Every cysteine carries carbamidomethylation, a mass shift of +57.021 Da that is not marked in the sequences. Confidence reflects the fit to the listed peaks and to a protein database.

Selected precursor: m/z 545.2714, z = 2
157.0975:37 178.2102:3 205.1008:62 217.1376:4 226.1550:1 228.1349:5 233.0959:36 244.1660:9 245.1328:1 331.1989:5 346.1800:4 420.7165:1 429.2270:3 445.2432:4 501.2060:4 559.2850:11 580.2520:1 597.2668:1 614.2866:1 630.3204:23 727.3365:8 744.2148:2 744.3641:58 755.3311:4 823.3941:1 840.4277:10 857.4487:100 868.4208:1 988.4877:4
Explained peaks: 244.1660 -> y2 +PK, 331.1989 -> y3 +S, 445.2432 -> y4 +N, 559.2850 -> y5 +N, 630.3204 -> y6 +A, 744.3641 -> y7 +N, 857.4487 -> y8 +L, 429.2270 -> y8²⁺, 988.4877 -> y9 +M, 233.0959 -> b2 +TM, 346.1800 -> b3 +L, 226.1550 -> y2-H2O, 727.3365 -> y7-NH3, 840.4277 -> y8-NH3, 420.7165 -> y8-NH3²⁺, 205.1008 -> a2, 217.1376 -> int. ML-CO, 228.1349 -> int. LN, 245.1328 -> int. ML
Putative peptide: TMLNANNSPK - 99%
Modifications: none
Chemical formula: C44H76N14O16S
Calculated mass: 1088.5284 Da
Intensity explained: 86%
Bonds covered: 8 of 9
Source protein: Carnitine O-acetyltransferase (LOC113501564, A0A7E5WDR2)
Position in protein: 503-512
Species: Trichoplusia ni
Observed mass: 1088.528 Da

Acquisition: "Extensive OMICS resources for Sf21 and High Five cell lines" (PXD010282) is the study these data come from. Organisms in this study: Spodoptera frugiperda and Trichoplusia ni. Sample details: strain: High Five; material: cells; extract: tryptic peptides, high pH reversed-phase prefractionated; method: MaxQuant Andromeda peak list, HCD FTMS. The protease here was trypsin. The software merged each recognised isotope cluster into one peak at charge 1.